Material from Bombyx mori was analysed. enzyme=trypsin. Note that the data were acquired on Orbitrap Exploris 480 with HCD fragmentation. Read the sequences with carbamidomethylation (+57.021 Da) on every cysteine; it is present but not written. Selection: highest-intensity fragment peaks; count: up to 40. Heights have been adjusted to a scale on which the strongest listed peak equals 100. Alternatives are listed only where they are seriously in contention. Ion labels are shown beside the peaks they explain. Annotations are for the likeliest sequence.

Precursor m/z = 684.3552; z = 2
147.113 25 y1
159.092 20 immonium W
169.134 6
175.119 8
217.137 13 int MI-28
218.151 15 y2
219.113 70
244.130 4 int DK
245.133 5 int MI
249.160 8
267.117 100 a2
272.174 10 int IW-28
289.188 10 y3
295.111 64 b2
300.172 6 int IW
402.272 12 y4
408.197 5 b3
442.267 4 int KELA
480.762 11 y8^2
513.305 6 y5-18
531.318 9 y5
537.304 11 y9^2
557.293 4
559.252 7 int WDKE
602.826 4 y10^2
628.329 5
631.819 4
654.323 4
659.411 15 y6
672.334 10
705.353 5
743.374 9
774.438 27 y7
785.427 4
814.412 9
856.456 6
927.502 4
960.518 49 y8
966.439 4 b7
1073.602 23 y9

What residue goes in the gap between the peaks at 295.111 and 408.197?
The distance between the peaks is 113.086, which fits the residue mass of leucine or isoleucine (L/I), 113.084.

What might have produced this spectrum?
#1 YMIWDKELAAK (prob. 0.99)

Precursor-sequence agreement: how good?
The calculated m/z equals 684.3550; accordingly, the error equals +0.2 ppm.

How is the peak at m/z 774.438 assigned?
Identity of m/z 774.438: y7 - the last 7 residues (DKELAAK), charge 1+.

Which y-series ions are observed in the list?
y1, y2, y3, y4, y5, y6, y7, y8, y9 and y10.

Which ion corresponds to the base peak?
For m/z 267.117, the assignment is a2: the first 2 residues (YM), charge 1+, minus CO.